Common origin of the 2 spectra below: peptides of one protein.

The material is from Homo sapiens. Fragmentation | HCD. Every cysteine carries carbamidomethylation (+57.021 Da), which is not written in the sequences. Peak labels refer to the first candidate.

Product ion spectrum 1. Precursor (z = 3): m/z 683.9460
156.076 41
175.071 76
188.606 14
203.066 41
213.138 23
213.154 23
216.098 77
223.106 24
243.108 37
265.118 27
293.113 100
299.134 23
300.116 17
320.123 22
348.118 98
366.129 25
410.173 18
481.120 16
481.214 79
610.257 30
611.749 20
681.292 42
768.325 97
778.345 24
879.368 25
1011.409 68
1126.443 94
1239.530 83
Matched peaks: 156.076 -> y1+ +H | 243.108 -> y2+ +S | 481.214 -> y4+ +TH | 610.257 -> y5+ +E | 681.292 -> y6+ +A | 768.325 -> y7+ +S | 1011.409 -> y9+ +DQ | 1126.443 -> y10+ +D | 1239.530 -> y11+ +L | 203.066 -> b2+ +DS | 366.129 -> b3+ +Y | 611.749 -> y11-NH3++ | 348.118 -> b3-H2O+ | 175.071 -> a2+ | 216.098 -> internal SQ | 265.118 -> internal YE-CO | 293.113 -> internal YE
Shortlist:
1. DSYETSQLDDQSAETHSH (confident)

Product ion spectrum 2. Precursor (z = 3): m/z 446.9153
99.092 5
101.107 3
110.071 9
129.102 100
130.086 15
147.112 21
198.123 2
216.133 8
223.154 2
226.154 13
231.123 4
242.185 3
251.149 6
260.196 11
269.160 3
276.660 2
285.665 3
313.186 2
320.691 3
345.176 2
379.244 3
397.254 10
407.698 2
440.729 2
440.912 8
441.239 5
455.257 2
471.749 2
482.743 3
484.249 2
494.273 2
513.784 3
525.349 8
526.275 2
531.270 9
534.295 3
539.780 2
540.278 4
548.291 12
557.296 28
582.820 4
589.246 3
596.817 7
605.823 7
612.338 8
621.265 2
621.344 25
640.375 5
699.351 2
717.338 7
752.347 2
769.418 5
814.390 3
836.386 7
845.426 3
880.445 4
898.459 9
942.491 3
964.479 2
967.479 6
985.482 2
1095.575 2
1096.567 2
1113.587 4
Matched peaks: 147.112 -> y1+ +K | 260.196 -> y2+ +L | 397.254 -> y3+ +H | 525.349 -> y4+ +K | 640.375 -> y5+ +D | 320.691 -> y5++ | 769.418 -> y6+ +E | 898.459 -> y7+ +E | 513.784 -> y8++ +K | 1113.587 -> y9+ +S | 557.296 -> y9++ | 621.344 -> y10++ +K | 226.154 -> b2+ +PK | 313.186 -> b3+ +S | 285.665 -> b5++ +KE | 814.390 -> b7+ +ED | 407.698 -> b7++ | 942.491 -> b8+ +K | 471.749 -> b8++ | 540.278 -> b9++ +H | 596.817 -> b10++ +L | 129.102 -> y1-H2O+ | 130.086 -> y1-NH3+ | 242.185 -> y2-H2O+ | 379.244 -> y3-H2O+ | 880.445 -> y7-H2O+ | 440.729 -> y7-H2O++ | 1095.575 -> y9-H2O+ | 1096.567 -> y9-NH3+ | 548.291 -> y9-H2O++ | 612.338 -> y10-H2O++ | 276.660 -> b5-H2O++ | 531.270 -> b9-H2O++ | 440.912 -> p-H2O+++ | 441.239 -> p-NH3+++ | 198.123 -> internal KS-H2O | 216.133 -> internal KS | 223.154 -> internal HL-CO | 251.149 -> internal HL | 345.176 -> internal SKE | 494.273 -> internal DKHL | 101.107 -> immonium K | 110.071 -> immonium H
Shortlist:
1. PKSKEEDKHLK (confident)

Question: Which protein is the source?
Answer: Osteopontin (SPP1, P10451).

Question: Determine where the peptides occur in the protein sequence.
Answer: DSYETSQLDDQSAETHSH (223-240), PKSKEEDKHLK (289-299).

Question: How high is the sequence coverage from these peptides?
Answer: 29 of 314 amino acid residues (9%).